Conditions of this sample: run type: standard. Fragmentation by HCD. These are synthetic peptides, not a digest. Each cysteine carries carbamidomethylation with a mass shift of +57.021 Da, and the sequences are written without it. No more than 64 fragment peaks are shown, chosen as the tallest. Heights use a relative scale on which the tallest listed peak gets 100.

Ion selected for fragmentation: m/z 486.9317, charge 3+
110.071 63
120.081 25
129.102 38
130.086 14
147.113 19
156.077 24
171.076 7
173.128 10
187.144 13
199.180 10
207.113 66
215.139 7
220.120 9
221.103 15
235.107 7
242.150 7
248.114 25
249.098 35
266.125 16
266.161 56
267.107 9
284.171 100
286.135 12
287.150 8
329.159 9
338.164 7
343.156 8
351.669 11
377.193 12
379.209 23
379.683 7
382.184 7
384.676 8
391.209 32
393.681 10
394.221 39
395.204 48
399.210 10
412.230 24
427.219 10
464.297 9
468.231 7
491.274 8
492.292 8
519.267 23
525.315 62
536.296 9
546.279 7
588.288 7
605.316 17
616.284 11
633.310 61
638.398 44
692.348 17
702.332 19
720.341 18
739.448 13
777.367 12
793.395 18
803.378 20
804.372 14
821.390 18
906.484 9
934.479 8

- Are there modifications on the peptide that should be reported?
  No, there is none to report.

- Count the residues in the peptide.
  Number of residues: 12.

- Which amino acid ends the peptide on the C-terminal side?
  Residue: lysine (K).

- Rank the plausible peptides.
  SFRQNSTLIQHK
Reliability: near certain

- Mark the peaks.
  110.071 = Imm-H | 120.081 = Imm-F | 129.102 = y1-18 | 130.086 = y1-17 | 147.113 = y1 | 187.144 = internal TL-28 | 207.113 = a2 | 215.139 = internal TL | 235.107 = b2 | 242.150 = internal IQ | 266.125 = internal QH | 266.161 = y2-18 | 284.171 = y2 | 351.669 = b6-18^2 | 379.209 = internal IQH | 391.209 = b3 | 394.221 = y3-18 | 395.204 = y3-17 | 399.210 = internal RQN | 412.230 = y3 | 491.274 = a4 | 492.292 = internal LIQH | 519.267 = b4 | 525.315 = y4 | 546.279 = internal FRQN | 605.316 = a5 | 616.284 = b5-17 | 633.310 = b5 | 638.398 = y5 | 692.348 = a6 | 702.332 = b6-18 | 720.341 = b6 | 739.448 = y6 | 793.395 = a7 | 803.378 = b7-18 | 821.390 = b7 | 906.484 = a8 | 934.479 = b8